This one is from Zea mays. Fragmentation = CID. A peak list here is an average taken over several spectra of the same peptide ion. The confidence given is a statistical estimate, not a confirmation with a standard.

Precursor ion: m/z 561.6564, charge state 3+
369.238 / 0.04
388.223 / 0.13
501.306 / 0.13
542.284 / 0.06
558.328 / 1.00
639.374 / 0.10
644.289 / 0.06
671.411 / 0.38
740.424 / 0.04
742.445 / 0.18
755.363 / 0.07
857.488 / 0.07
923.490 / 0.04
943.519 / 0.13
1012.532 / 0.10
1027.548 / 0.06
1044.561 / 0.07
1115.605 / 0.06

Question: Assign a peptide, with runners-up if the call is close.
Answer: VVAVAQATSNALGLVNR, 99%

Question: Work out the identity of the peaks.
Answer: 369.238 -> b4 | 388.223 -> y3 | 501.306 -> y4 | 558.328 -> y5 | 639.374 -> b7 | 671.411 -> y6 | 740.424 -> b8 | 742.445 -> y7 | 923.490 -> b10-H2O | 943.519 -> y9 | 1012.532 -> b11 | 1027.548 -> y10-NH3 | 1044.561 -> y10 | 1115.605 -> y11

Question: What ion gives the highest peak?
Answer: m/z 558.328 corresponds to y5, i.e. the last 5 residues (GLVNR), charge 1+.

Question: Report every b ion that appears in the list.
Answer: b4, b7, b8 and b11.